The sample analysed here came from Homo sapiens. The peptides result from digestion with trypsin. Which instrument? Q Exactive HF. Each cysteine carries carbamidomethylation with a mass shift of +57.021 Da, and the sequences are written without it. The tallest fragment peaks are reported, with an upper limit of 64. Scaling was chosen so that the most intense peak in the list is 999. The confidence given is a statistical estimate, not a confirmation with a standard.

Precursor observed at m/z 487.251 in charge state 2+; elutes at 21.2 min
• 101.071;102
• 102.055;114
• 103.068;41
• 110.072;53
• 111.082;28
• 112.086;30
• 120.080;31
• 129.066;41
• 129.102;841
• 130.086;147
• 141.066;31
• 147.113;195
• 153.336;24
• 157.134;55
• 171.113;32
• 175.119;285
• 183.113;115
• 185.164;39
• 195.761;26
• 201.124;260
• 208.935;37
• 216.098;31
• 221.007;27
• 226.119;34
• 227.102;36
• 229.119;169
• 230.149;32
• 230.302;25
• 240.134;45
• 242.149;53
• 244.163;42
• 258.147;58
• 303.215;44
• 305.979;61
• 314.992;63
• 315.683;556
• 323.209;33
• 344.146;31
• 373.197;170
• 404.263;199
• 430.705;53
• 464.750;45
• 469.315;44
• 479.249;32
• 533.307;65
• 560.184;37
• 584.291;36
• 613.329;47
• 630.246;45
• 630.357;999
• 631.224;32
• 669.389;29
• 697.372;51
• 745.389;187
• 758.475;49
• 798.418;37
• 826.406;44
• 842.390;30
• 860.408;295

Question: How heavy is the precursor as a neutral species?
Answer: The m/z less the proton mass (1.00728), all multiplied by 2, is 972.487 Da.

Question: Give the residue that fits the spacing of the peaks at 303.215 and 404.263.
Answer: Observed difference: 101.048. Matching residue: threonine (T). Residue mass: 101.048.

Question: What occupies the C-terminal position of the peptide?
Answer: R, that is, arginine.

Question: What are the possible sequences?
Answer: IDDPETKR [secure, 99%]

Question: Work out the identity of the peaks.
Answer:
imm(E)	102.055
imm(R-NH3)	112.086
y1	175.119
a2	201.124
int. PE	227.102
b2	229.119
int. TK	230.149
y4-H2O(2+)	258.147
y2	303.215
y5(2+)	315.683
b3	344.146
y6(2+)	373.197
y3	404.263
y7(2+)	430.705
y4	533.307
y5-NH3	613.329
y5	630.357
y6	745.389
y7	860.408